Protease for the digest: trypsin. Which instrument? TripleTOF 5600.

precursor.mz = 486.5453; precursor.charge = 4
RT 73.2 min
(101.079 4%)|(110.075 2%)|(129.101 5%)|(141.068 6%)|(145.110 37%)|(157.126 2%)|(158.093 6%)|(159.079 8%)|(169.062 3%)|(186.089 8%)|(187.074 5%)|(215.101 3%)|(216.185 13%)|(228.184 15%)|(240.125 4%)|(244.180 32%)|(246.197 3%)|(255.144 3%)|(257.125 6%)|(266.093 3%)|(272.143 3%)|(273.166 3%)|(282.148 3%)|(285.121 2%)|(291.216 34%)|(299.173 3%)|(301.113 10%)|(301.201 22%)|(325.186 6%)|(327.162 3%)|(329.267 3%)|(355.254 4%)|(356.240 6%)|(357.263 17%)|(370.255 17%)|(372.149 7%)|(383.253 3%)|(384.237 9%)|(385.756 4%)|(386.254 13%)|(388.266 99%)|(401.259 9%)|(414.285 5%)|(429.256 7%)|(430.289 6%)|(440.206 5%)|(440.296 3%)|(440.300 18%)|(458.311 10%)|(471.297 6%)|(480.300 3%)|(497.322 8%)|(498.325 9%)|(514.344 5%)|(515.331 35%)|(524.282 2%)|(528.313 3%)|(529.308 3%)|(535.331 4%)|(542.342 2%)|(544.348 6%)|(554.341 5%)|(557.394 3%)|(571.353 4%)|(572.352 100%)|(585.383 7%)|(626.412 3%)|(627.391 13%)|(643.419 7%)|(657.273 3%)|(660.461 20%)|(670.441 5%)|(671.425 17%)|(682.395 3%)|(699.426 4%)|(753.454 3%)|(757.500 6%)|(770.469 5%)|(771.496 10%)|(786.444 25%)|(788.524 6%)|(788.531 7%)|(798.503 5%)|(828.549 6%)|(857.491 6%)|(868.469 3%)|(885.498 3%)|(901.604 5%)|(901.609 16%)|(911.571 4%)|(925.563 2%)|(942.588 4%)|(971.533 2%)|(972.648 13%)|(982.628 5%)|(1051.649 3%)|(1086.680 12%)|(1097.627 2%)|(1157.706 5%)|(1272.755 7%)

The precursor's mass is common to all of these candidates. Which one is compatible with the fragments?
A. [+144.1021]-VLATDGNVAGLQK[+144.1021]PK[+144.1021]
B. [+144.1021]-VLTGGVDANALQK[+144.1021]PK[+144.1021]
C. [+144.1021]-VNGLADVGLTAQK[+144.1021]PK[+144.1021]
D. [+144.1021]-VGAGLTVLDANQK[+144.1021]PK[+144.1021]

B

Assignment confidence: secure
Fragment assignments: 572.35 = b5, 388.27 = y2, 145.11 = whole tag, 515.33 = b4, 291.22 = y1, 244.18 = b1, 786.44 = b7, 660.46 = y3, 440.30 = b3-H2O, 357.26 = b2, 370.26 = y2-H2O, 671.43 = b6, 901.61 = y5, 972.65 = y6, 386.25 = y4-NH3(2+), 216.19 = a1, 1086.68 = y7, 771.50 = y4-NH3, 301.11 = DAN internal, 458.31 = b3, 186.09 = AN internal, 497.32 = b4-H2O, 1272.76 = y9, 585.38 = ALQK[+144.1021] internal, 158.09 = AN-CO internal, 257.13 = ANA internal, 788.52 = y4, 857.49 = b8, 514.34 = LQK[+144.1021] internal, 1157.71 = y8, 554.34 = b5-H2O, 535.33 = y7-NH3(2+), 215.10 = VD internal, 299.17 = NAL internal, 329.27 = a2, 971.53 = b9